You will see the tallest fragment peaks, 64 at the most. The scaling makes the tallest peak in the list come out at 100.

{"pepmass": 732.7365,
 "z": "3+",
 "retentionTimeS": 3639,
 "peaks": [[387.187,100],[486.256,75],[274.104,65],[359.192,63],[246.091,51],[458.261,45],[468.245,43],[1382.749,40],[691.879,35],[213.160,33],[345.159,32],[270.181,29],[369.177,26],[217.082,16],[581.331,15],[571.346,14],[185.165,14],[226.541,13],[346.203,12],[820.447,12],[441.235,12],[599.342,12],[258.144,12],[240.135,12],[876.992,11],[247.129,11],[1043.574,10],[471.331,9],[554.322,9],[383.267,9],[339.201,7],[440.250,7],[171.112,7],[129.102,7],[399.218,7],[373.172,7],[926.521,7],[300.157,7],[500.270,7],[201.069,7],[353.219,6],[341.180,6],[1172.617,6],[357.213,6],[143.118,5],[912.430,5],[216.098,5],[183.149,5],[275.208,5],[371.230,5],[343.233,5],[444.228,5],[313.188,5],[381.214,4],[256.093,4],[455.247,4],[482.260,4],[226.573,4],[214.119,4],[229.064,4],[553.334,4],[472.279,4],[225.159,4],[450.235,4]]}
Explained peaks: 275.21 -> y2 +KK, 471.33 -> y4 +PV, 1043.57 -> y9, 1172.62 -> y10 +E, 1382.75 -> y12 +PL, 691.88 -> y12^2, 820.45 -> y15^2 +GSI, 876.99 -> y16^2 +L, 926.52 -> y17^2 +V, 246.09 -> b2 +MN, 345.16 -> b3 +V, 444.23 -> b4 +V, 129.10 -> y1-18, 229.06 -> b2-17, 240.14 -> int LGS-18, 258.14 -> int LGS, 270.18 -> int VLG, 300.16 -> int LEG, 313.19 -> int NVV, 357.21 -> int VLGS, 369.18 -> int EEK-18, 371.23 -> int LGSI, 387.19 -> int EEK
Interpretation: MNVVLGSIPLEGEEKEPVKK [strong]
Mods: none; Calculated mass: 2195.1872 Da; Mass error: +0.2 ppm; Bond coverage: 9 of 19; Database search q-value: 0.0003; Species: Fervidobacterium changbaicum; Neutral mass: 2195.188 Da; Residues the ladder does not order: M1-N2, G6-I8, P9-L10, G12-E16, P17-V18

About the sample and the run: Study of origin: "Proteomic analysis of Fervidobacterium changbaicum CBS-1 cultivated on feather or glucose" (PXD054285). The sample is from Fervidobacterium changbaicum. Sample conditions: strain: CBS-1; genome: CP026721. Proteins were cut into peptides with trypsin. Note that the instrument was Orbitrap Exploris 480.